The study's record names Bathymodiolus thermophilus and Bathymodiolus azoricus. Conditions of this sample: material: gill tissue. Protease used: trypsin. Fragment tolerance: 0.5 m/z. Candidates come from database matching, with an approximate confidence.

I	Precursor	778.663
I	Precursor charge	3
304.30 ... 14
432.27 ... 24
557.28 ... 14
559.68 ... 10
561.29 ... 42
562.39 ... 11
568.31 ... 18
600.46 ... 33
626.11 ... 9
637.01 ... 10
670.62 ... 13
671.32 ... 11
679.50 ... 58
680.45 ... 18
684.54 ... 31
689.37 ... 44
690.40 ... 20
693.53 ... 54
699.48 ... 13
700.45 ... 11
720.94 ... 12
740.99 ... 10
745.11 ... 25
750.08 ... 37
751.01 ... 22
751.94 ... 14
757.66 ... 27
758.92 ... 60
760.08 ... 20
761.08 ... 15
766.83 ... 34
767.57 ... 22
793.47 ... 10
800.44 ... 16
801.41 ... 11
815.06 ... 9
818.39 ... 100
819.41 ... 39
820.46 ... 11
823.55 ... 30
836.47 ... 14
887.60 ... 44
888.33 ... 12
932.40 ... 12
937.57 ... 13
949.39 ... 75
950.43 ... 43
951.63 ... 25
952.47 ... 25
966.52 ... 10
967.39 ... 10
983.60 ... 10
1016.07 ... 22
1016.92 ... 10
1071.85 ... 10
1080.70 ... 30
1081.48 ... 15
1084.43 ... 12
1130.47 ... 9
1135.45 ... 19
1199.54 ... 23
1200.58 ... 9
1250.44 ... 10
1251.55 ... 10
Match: IGEVHDGGATM[Oxidation]DWMEQEQER - 99%
Mods: oxidation on M11 | Elemental formula: C95H144N28O37S2 | Theoretical neutral mass: 2332.9689 Da | Explained intensity: 64% | Bonds covered: 11 of 19 | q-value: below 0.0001 | Neutral mass: 2332.967 Da | Residues whose order the peaks leave open: I1-A9
Peak labels: y2 = 304.30, y3 = 432.27, y4 = 561.29, y4 isotope = 562.39, y8 2+ = 568.31, b12 2+ = 600.46, y5-H2O = 671.32, b13-H2O 2+ = 684.54, y5 = 689.37, y5 isotope = 690.40, b13 2+ = 693.53, y10 2+ = 699.48, y11-H2O 2+ or y19 3+ = 740.99, y11 2+ = 750.08, b14 2+ = 758.92, y6 = 818.39, y6 isotope = 819.41, b15 2+ = 823.55, b9 = 836.47, b16 2+ = 887.60, y7-NH3 = 932.40, b10 = 937.57, y7 = 949.39, y7 isotope = 950.43, b18 2+ = 1016.07, b19 2+ = 1080.70, b11 = 1084.43, y8 = 1135.45, b12 = 1199.54, b12 isotope = 1200.58, y9 = 1250.44, y9 isotope = 1251.55